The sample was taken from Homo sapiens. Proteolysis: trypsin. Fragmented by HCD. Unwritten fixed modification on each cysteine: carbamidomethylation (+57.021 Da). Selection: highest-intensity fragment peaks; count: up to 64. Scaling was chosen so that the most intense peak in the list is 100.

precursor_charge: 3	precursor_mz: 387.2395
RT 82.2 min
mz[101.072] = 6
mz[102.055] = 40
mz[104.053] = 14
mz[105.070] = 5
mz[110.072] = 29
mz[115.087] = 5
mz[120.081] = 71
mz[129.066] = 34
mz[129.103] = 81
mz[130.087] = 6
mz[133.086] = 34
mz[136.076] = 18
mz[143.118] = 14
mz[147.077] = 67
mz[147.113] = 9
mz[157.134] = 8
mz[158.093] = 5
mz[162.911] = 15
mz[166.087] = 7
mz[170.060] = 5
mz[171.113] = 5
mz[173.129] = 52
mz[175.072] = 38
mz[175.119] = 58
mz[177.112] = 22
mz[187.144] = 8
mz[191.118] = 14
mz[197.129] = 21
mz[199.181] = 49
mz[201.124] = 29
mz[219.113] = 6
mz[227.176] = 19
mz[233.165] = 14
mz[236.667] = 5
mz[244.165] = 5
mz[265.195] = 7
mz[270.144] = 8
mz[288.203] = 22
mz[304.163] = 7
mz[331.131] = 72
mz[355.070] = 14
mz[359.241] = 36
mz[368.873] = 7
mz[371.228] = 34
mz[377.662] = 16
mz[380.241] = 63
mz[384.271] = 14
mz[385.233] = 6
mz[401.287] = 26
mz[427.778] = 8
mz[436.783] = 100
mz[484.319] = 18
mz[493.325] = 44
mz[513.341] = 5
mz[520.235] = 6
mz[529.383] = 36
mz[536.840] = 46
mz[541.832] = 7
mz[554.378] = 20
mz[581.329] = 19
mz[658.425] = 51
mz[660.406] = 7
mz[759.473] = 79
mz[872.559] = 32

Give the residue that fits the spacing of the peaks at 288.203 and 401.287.
The step is 113.084; leucine or isoleucine (L/I) has residue mass 113.084 and matches it.

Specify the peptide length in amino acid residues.
Number of residues: 10.

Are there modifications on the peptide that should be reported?
None.

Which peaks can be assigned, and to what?
ion	m/z
y1+ +R	175.119
y2+ +L	288.203
y3+ +L	401.287
y4+ +K	529.383
y4++	265.195
y5+ +E	658.425
y6+ +T	759.473
y6++	380.241
y7+ +L	872.559
y7++	436.783
y8++ +L	493.325
y9++ +S	536.840
b2+ +SS	175.072
y1-NH3+	158.093
y7-H2O++	427.778
y8-H2O++	484.319
b3-H2O+	270.144
a2+	147.077
int. SL-CO	173.129
int. LL-CO	199.181
int. SL	201.124
int. LL	227.176
int. EKL	371.228
E immonium	102.055

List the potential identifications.
1. SSLLTEKLLR	very strong, 99%

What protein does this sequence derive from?
E3 ubiquitin-protein ligase HUWE1 (HUWE1, Q7Z6Z7), residues 3446 to 3455.

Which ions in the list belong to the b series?
b2.

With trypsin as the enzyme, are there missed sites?
The count is 1, after K7.

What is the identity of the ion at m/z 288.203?
m/z 288.203 is assigned as y2+, that is, the last 2 residues (LR), charge 1+.